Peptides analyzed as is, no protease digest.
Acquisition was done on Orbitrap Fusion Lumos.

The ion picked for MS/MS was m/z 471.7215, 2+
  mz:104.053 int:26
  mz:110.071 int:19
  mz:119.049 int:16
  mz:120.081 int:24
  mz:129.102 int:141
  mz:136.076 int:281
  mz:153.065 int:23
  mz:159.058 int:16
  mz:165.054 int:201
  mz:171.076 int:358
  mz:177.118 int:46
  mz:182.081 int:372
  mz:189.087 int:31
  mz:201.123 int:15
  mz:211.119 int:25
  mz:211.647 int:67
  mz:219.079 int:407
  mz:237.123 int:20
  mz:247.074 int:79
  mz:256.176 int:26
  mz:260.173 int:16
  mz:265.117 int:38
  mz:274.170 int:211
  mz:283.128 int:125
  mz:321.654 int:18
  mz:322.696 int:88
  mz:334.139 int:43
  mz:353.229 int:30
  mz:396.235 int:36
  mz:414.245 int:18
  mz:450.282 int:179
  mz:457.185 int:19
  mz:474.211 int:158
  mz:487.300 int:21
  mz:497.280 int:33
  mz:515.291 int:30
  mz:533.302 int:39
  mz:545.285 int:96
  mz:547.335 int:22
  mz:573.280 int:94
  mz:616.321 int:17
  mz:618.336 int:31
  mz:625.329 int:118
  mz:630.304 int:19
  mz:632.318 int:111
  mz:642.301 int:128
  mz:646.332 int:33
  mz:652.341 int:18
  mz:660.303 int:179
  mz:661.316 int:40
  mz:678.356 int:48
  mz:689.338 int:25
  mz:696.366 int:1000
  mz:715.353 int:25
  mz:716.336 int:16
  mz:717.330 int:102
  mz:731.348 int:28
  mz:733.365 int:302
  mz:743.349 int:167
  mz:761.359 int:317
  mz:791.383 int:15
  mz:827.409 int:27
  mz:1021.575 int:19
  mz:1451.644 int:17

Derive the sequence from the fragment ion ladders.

Given a precursor m/z of 471.7215 and a charge of 2+, the neutral mass equals 941.428 Da.

y series | from C-terminus | start H2O + H+ (19.018):
y1 182.081: +163.063 = Y
y2 283.128: +101.047 = T
y ion 625.329: +342.201 = a gap (residues unknown)
y ion 696.366: +71.037 = A
y ion 827.409: +131.043 = M
Mass difference, last y ion to MH+: 115.03 = D

b ions, from the N-terminus, starting at a proton (1.007):
b2 247.074: +246.067 = a gap that may be D + M (this step gives no order)
b4 474.211: +227.137 = a gap that may be A + R, or L/I + N, or Q + V (this step gives no order)
b5 573.280: +99.069 = V
b7 761.359: +188.079 = a gap that may be G + M, or S + T (this step gives no order)
Step from the last b ion to MH+ less water: 163.07 = Y

Given the precursor mass, the b ion at 474.211 and the y ion at 625.329 break bonds that are 156.10 apart: R
Given the precursor mass, the b ion at 573.280 and the y ion at 283.128 break bonds that are 87.04 apart: S

The peptide assignment is DMARVSTY, for which the calculated mass is 941.428 Da.

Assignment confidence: high, 99%
Fragment annotation: 182.08 is y1; 283.13 is y2; 625.33 is y5; 696.37 is y6; 827.41 is y7; 247.07 is b2; 474.21 is b4; 573.28 is b5; 761.36 is b7; 265.12 is y2-H2O; 678.36 is y6-H2O; 457.19 is b4-NH3; 642.30 is b6-H2O; 321.65 is b6-H2O²⁺; 743.35 is b7-H2O; 219.08 is a2; 545.29 is a5; 733.37 is a7; 171.08 is int(ST-H2O); 189.09 is int(ST); 256.18 is int(RV); 414.25 is int(ARVS); 104.05 is imm(M); 136.08 is imm(Y)